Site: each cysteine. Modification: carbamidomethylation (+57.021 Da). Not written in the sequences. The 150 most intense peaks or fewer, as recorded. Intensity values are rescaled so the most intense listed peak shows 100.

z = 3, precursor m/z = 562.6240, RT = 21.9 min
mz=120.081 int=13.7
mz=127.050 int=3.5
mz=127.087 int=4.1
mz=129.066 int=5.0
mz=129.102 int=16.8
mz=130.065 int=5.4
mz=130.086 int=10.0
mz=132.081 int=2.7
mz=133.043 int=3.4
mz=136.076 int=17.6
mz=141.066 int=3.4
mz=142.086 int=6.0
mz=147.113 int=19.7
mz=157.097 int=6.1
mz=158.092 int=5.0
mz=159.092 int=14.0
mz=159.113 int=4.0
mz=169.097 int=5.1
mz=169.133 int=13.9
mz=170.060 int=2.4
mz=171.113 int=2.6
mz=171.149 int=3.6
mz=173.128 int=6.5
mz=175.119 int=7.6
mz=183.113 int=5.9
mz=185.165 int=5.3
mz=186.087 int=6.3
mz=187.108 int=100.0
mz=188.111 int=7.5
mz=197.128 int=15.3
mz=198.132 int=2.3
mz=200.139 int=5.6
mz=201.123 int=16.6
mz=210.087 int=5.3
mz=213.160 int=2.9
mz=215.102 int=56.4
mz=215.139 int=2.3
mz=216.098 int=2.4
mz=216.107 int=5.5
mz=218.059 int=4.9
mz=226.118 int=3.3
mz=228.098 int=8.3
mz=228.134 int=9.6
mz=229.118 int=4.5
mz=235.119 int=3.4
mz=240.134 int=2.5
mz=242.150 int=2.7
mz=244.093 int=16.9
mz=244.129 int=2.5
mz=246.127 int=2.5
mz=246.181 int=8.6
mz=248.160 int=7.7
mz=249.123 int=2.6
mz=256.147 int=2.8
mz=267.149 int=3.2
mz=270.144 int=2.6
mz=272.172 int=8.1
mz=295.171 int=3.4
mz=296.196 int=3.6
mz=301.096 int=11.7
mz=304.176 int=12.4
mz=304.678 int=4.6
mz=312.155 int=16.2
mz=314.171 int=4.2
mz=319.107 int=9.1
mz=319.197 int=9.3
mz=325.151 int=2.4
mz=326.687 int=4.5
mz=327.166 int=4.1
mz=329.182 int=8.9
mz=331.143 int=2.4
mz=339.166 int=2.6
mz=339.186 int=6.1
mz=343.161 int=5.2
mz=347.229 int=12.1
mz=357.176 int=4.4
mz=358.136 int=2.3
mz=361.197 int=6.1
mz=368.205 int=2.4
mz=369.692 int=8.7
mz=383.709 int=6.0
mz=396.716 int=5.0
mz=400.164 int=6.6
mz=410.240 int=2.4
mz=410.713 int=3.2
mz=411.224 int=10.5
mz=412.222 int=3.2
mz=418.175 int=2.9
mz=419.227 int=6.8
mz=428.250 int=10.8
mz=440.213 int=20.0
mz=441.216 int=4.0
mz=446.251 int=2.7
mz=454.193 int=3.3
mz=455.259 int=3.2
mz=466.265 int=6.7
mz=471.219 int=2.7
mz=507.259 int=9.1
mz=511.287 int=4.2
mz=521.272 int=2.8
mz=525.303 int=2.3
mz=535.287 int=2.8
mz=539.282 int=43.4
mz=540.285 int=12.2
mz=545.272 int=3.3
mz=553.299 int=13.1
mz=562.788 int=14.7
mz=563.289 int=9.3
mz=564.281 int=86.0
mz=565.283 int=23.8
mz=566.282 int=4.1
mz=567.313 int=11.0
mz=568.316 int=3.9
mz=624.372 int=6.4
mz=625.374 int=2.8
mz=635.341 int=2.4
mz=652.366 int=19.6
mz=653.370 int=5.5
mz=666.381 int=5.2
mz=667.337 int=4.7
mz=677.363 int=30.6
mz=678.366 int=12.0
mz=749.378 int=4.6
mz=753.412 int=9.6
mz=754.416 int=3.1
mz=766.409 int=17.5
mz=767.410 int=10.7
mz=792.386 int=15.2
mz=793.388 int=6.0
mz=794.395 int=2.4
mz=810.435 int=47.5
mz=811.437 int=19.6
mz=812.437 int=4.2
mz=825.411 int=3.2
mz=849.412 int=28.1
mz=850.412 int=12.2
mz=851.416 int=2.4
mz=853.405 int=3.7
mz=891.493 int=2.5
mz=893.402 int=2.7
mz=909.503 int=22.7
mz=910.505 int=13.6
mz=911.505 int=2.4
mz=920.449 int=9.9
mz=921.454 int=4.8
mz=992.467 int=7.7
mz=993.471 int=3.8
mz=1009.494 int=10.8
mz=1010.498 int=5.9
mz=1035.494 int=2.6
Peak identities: 147.113 y1+, 246.181 y2+, 347.229 y3+, 507.259 y4+, 564.281 y5+, 677.363 y6+, 339.186 y6++, 792.386 y7+, 849.412 y8+, 920.449 y9+, 197.128 b2+, 296.196 b3+, 411.224 b4+, 539.282 b5+, 652.366 b6+, 766.409 b7+, 1009.494 b10+, 129.102 y1-H2O+, 130.086 y1-NH3+, 521.272 b5-H2O+, 635.341 b6-NH3+, 749.378 b7-NH3+, 992.467 b10-NH3+, 169.133 a2+, 511.287 a5+, 624.372 a6+, 244.093 internal-AGD, 301.096 internal-GCT-H2O, 312.155 internal-PVD, 319.107 internal-GCT, 331.143 internal-IGC, 343.161 internal-VDQ, 357.176 internal-DQL, 358.136 internal-NAGD, 418.175 internal-GCTV, 440.213 internal-PVDQ, 471.219 internal-DQLN, 553.299 internal-PVDQL, 667.337 internal-PVDQLN, 133.043 imm. C(cam), 198.132 b2+ iso1, 441.216 internal-PVDQ iso1, 540.285 b5+ iso1, 565.283 y5+ iso1, 566.282 y5+ iso2, 625.374 a6+ iso1, 653.370 b6+ iso1, 678.366 y6+ iso1, 767.410 b7+ iso1, 793.388 y7+ iso1, 794.395 y7+ iso2, 850.412 y8+ iso1, 851.416 y8+ iso2, 921.454 y9+ iso1, 993.471 b10-NH3+ iso1, 1010.498 b10+ iso1
Sequences that fit:
1. VPVDQLNAGDIGCTVK, probability 98%
PTMs: only the fixed ones
Formula: C71H120N20O25S
Calculated mass: 1684.8454 Da
Explained intensity: 47%
Backbone bonds with an ion: 14 of 15
Neutral mass: 1684.850 Da
Residues the ladder does not order: V1-P2

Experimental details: Protease for the digest: trypsin. Recorded with HCD fragmentation (instrument: Q Exactive).